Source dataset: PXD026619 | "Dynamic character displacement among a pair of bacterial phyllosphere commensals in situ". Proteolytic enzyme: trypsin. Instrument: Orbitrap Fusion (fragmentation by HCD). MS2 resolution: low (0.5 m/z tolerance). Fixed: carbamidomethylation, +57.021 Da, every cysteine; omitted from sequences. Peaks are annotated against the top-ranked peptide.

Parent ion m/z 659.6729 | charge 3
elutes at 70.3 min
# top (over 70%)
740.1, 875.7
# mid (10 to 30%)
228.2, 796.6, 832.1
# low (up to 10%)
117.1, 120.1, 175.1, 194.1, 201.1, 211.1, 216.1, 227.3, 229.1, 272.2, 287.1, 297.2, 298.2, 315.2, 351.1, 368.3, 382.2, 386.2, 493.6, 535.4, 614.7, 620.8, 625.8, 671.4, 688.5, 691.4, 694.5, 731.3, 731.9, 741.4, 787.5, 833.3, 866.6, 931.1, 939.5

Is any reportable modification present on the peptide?
None.

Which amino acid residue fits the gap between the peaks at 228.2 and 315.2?
Gap of 87.0 observed, consistent with residue mass 87.0 for serine (S).

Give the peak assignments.
y1 +R = 175.1, y5 = 688.5, y10²⁺ = 625.8, y11²⁺ +M = 691.4, y12²⁺ +P = 740.1, y13²⁺ +I = 796.6, y14²⁺ +A = 832.1, y15²⁺ +S = 875.7, y16²⁺ +Q = 939.5, b2 +VQ = 228.2, b3 +S = 315.2, b4 +A = 386.2, y5-NH3 = 671.4, y15-H2O²⁺ = 866.6, b2-NH3 = 211.1, b3-H2O = 297.2, b4-H2O = 368.3, Imm-F = 120.1

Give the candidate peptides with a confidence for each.
VQSAIPMSSVCEPFIRR
Assignment confidence: 99%
Lower-ranked matches: none

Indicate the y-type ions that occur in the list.
y1, y5, y10, y11, y12, y13, y14, y15 and y16.

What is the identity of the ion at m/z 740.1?
The ion observed at m/z 740.1 is y12²⁺. It represents the last 12 residues (PMSSVCEPFIRR), charge 2+.